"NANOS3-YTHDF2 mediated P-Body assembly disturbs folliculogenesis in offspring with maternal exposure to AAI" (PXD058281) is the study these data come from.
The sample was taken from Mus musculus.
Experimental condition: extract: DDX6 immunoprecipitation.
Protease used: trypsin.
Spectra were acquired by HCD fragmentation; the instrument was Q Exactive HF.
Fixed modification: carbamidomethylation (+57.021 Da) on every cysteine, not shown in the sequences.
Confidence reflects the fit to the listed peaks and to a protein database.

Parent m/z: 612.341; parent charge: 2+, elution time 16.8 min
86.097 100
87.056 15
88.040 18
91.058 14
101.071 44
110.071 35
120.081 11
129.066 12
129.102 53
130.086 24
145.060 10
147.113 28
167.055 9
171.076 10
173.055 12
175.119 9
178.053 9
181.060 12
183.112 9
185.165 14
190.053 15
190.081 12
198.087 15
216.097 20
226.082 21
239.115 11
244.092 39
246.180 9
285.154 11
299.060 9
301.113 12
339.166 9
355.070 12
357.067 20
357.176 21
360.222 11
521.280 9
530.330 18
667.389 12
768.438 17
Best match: QDLVTHGINVK
Estimated confidence: 0.99
Alternatives: none
Calculated mass: 1222.6670 Da | Organism: Mus musculus | Observed mass: 1222.667 Da
Peak annotations: y1 = 147.113, y2 = 246.180, y3 = 360.222, y5 = 530.330, y6 = 667.389, y7 = 768.438, b2 = 244.092, b3 = 357.176, y1-H2O = 129.102, y1-NH3 = 130.086, b2-H2O = 226.082, b3-H2O = 339.166, a1 = 101.071, a2 = 216.097, internal-TH = 239.115, internal-GIN = 285.154, imm L/I = 86.097, imm N = 87.056, imm D = 88.040, imm H = 110.071